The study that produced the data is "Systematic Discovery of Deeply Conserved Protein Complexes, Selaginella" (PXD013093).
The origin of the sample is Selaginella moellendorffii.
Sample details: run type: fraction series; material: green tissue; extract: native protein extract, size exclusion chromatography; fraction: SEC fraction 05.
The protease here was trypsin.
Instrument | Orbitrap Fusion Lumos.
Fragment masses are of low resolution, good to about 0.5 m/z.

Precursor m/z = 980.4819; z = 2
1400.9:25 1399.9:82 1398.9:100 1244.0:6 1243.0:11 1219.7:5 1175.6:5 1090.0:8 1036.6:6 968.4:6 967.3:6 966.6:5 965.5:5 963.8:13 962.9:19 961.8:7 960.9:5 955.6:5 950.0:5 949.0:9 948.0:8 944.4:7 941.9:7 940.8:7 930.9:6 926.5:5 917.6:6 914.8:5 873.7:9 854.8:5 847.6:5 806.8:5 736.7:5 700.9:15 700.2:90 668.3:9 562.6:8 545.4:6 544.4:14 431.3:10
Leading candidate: TISFIPPDGAFDLM(+15.99)TYR
Estimated probability: 90%
Also possible: none in contention
Modified residues: oxidation on M14 | Formula: C90H134N20O27S | Matched intensity: 58% | Cleavages seen: 3 of 16 | Source protein: MHD domain-containing protein (SELMODRAFT_100170, D8RD97) | Position in protein: 255-271 | Taxon: Selaginella moellendorffii | Residues the ladder does not order: T1-I2, S3-I5, P6-A10, F11-R17
Fragment matches: 431.3 -> b4-18, 544.4 -> b5-18, 545.4 -> b5-18 13C, 562.6 -> b5, 700.2 -> y12^2, 873.7 -> y15^2, 961.8 -> y7, 1398.9 -> y12, 1399.9 -> y12 13C